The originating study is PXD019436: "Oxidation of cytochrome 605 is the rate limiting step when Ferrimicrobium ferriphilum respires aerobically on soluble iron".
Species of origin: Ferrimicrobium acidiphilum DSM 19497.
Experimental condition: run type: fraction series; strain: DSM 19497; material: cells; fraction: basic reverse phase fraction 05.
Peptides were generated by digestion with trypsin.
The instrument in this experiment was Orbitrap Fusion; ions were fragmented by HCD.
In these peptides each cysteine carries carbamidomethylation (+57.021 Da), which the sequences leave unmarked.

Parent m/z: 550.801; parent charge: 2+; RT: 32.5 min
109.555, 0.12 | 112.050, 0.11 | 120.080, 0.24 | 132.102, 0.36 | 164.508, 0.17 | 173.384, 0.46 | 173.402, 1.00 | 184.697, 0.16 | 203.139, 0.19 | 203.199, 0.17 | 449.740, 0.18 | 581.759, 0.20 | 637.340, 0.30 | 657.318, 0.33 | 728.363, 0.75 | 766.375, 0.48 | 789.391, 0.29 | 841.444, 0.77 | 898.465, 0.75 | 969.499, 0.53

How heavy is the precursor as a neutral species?
1099.587 Da, found by subtracting 1.00728 from the m/z and multiplying the difference by 2.

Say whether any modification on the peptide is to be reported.
None.

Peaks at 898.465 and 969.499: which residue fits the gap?
The gap equals 71.034 and corresponds to alanine (A), which has a residue mass of 71.037.

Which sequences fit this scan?
1. KDGDQIAIGAL (secure)

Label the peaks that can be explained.
841.44 -> b8 | 728.36 -> b7 | 898.47 -> b9 | 969.50 -> b10 | 132.10 -> y1 | 657.32 -> b6 | 203.14 -> y2 | 449.74 -> b9^2

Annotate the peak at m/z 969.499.
m/z 969.499 is due to b10, that is, the first 10 residues (KDGDQIAIGA), charge 1+.

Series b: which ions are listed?
b6, b7, b8, b9 and b10.

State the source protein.
Carbon monoxide dehydrogenase medium chain (cutM1, A0A0D8FX23), residues 64 to 74.